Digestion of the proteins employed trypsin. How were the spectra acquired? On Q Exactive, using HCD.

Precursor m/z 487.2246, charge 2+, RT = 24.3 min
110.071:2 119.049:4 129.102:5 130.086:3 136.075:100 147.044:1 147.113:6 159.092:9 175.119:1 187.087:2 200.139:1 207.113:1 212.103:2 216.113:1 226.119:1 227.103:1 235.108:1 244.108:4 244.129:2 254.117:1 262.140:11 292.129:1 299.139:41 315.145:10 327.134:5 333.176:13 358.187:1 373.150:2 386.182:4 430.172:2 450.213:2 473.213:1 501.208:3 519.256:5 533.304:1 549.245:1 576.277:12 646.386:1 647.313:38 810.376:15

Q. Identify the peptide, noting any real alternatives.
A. YYAGWADK (confidence 0.99)

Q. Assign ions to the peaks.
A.
147.11	y1
262.14	y2
333.18	y3
519.26	y4
576.28	y5
647.31	y6
810.38	y7
327.13	b2
129.10	y1-18
130.09	y1-17
244.13	y2-18
299.14	a2
207.11	internal YA-28
216.11	internal GW-28
235.11	internal YA
244.11	internal GW
292.13	internal YAG
315.15	internal AGW
373.15	internal WAD
386.18	internal AGWA
430.17	internal GWAD
136.08	immonium Y
159.09	immonium W

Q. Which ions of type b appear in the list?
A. b2.

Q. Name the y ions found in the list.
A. y1, y2, y3, y4, y5, y6 and y7.

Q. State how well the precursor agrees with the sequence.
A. Calc. m/z 487.2243, error +0.5 ppm.